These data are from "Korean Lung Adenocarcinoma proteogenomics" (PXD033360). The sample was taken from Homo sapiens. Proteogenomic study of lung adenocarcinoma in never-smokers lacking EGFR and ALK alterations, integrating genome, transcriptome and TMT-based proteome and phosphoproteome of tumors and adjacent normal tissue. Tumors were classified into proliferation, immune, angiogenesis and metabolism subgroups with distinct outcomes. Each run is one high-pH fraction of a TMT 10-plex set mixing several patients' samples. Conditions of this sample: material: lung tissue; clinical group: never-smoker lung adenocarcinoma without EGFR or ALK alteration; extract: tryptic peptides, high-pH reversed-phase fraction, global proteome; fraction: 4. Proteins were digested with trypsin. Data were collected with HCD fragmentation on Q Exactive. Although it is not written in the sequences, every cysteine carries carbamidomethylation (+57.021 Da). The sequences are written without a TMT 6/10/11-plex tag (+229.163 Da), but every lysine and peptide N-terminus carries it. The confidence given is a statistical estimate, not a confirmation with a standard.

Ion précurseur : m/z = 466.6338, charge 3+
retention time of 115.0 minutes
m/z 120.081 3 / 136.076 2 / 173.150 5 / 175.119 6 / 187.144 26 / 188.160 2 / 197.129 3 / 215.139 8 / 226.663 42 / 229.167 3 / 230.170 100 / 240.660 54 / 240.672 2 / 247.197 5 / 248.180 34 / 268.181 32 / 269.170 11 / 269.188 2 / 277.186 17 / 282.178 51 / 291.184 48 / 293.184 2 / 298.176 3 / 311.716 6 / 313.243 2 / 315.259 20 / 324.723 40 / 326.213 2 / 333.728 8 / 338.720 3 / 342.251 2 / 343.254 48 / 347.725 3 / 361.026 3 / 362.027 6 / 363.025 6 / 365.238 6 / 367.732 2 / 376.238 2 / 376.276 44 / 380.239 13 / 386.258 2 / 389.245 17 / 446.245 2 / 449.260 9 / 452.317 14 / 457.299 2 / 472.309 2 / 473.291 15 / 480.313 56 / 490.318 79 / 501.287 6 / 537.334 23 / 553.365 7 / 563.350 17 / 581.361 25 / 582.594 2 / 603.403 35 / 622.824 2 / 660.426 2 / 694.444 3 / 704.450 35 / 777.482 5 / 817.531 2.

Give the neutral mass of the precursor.
1396.880 Da; that is (m/z − 1.00728) times 3.

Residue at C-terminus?
Lysine [K].

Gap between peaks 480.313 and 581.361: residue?
Gap: 101.048 | Match: threonine (T) | Residue mass: 101.048

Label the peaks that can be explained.
187.144 (internal-TL-CO); 197.129 (internal-TL-H2O); 215.139 (internal-TL); 230.170 (intact tag); 240.660 (b2 2+); 282.178 (b3-H2O 2+); 291.184 (b3 2+); 315.259 (a1); 338.720 (b4-H2O 2+); 343.254 (b1); 347.725 (b4 2+); 376.276 (y1); 389.245 (b5-H2O 2+); 452.317 (a2); 472.309 (y2-H2O); 473.291 (y2-NH3); 480.313 (b2); 490.318 (y2); 553.365 (a3); 563.350 (b3-H2O); 581.361 (b3); 603.403 (y3); 694.444 (b4); 704.450 (y4); 777.482 (b5-H2O); 817.531 (y5)

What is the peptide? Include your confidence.
LHTLTLNK - almost certain, 99%

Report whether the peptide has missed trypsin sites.
Missed sites: 0.

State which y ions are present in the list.
y1, y2, y3, y4 and y5.